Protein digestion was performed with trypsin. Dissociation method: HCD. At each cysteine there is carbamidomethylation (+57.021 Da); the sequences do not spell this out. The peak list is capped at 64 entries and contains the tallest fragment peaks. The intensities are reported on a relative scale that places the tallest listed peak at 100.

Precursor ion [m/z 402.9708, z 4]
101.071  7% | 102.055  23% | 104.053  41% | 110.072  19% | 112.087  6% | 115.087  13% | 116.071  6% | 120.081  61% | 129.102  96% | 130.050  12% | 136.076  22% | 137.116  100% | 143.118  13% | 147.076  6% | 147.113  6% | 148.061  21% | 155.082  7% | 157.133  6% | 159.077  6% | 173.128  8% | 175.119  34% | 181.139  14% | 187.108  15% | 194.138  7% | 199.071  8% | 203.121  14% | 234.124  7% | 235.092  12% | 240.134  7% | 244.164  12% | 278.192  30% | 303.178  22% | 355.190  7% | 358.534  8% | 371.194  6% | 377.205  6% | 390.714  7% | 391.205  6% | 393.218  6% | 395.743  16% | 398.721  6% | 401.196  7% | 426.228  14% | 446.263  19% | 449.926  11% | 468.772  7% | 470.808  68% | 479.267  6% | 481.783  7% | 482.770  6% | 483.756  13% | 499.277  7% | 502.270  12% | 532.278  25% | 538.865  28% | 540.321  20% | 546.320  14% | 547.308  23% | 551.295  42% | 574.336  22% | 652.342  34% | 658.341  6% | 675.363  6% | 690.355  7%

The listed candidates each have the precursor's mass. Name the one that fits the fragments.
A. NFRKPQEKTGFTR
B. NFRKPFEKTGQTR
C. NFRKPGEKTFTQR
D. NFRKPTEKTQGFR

Answer C: NFRKPGEKTFTQR. How many b and y ions match? 7 for A, 6 for B, 10 for C and 6 for D.

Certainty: confident
Ion assignments: imm(Q) (101.07), imm(E) (102.06), imm(R-NH3) (112.09), imm(F) (120.08), y1 (175.12), a2 (234.12), y2 (303.18), y9³⁺ (355.19), b3-NH3 (401.20), y11³⁺ (449.93), b8²⁺ (479.27), y8²⁺ (483.76), y9²⁺ (532.28), b4 (546.32), y4 (551.30), y5 (652.34)